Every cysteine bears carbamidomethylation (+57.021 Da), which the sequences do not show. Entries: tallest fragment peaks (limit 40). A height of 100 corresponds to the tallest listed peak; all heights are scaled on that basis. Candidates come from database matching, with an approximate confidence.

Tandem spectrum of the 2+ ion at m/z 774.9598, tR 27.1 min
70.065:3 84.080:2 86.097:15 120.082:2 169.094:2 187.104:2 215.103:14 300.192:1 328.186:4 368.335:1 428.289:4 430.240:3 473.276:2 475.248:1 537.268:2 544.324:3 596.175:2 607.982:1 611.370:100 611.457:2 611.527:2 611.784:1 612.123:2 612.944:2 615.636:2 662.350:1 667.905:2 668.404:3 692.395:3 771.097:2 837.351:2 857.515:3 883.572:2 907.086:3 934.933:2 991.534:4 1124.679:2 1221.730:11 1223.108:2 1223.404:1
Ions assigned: y4 473.276, y5 +A 544.324, y8 +TIV 857.515, y11 +PGI 1124.679, y12 +P 1221.730, y12²⁺ 611.370, y13²⁺ +I 667.905, b2 +DV 215.103, b3 +I 328.186, b7 692.395, a2 187.104, a3 300.192, imm. P 70.065, imm. L/I 86.097, y13²⁺+i 668.404
Potential peptides:
1. DVIPPGITIVAQAVR 0.90
Modified residues: none; Chemical formula: C70H121N19O20; Precursor mass error: +1.0 ppm; Intensity explained: 78%; Measured neutral mass: 1547.905 Da; Termini: one end was not made by the enzyme; Order not fixed by the main ion series: D1-V2, P5-I7, T8-V10, Q12-R15

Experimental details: Digestion of the proteins employed trypsin. The method of fragmentation was CID.